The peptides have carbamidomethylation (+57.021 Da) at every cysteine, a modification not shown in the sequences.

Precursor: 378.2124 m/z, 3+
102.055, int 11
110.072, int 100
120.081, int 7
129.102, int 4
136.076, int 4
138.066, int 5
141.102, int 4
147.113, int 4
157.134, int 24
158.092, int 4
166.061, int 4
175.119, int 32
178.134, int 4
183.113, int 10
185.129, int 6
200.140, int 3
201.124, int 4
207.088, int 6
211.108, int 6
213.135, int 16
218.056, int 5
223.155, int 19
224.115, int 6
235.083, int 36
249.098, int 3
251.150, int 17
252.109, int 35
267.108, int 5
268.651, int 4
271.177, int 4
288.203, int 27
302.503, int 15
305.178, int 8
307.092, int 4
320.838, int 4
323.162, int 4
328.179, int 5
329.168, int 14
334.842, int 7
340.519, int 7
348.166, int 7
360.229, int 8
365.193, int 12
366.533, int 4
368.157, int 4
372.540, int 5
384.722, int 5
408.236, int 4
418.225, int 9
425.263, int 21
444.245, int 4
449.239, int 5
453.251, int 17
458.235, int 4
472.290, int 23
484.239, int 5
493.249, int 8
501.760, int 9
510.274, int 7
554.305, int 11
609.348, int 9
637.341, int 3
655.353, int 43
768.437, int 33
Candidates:
#1 INHLTEHLR - near certain, 99%
Chemical formula: C49H81N17O14; Calculated monoisotopic mass: 1131.6149 Da; Precursor error: +0.4 ppm; Explained intensity: 67%; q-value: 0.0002; Stretches of unproven order: none
Peak annotations:
102.055, int 11 = immonium E
110.072, int 100 = immonium H
120.081, int 7 = ?
129.102, int 4 = ?
136.076, int 4 = ?
138.066, int 5 = ?
141.102, int 4 = ?
147.113, int 4 = ?
157.134, int 24 = ?
158.092, int 4 = y1-NH3
166.061, int 4 = ?
175.119, int 32 = y1
178.134, int 4 = ?
183.113, int 10 = ?
185.129, int 6 = ?
200.140, int 3 = a2
201.124, int 4 = ?
207.088, int 6 = ?
211.108, int 6 = b2-NH3
213.135, int 16 = y3++
218.056, int 5 = ?
223.155, int 19 = HL-CO internal
224.115, int 6 = NH-CO internal
235.083, int 36 = ?
249.098, int 3 = EH-H2O internal
251.150, int 17 = HL internal
252.109, int 35 = NH internal
267.108, int 5 = EH internal
268.651, int 4 = y4-H2O++
271.177, int 4 = y2-NH3
288.203, int 27 = y2
302.503, int 15 = y7+++
305.178, int 8 = ?
307.092, int 4 = ?
320.838, int 4 = ?
323.162, int 4 = ?
328.179, int 5 = y5++
329.168, int 14 = ?
334.842, int 7 = ?
340.519, int 7 = y8+++
348.166, int 7 = b3-NH3
360.229, int 8 = ?
365.193, int 12 = b3
366.533, int 4 = ?
368.157, int 4 = TEH internal
372.540, int 5 = prec-NH3+++
384.722, int 5 = y6++
408.236, int 4 = y3-NH3
418.225, int 9 = ?
425.263, int 21 = y3
444.245, int 4 = y7-H2O++
449.239, int 5 = ?
453.251, int 17 = y7++
458.235, int 4 = ?
472.290, int 23 = ?
484.239, int 5 = ?
493.249, int 8 = ?
501.760, int 9 = y8-NH3++
510.274, int 7 = y8++
554.305, int 11 = y4
609.348, int 9 = ?
637.341, int 3 = y5-H2O
655.353, int 43 = y5
768.437, int 33 = y6

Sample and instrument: For digestion, trypsin was used. Fragmentation: HCD; instrument: Q Exactive HF.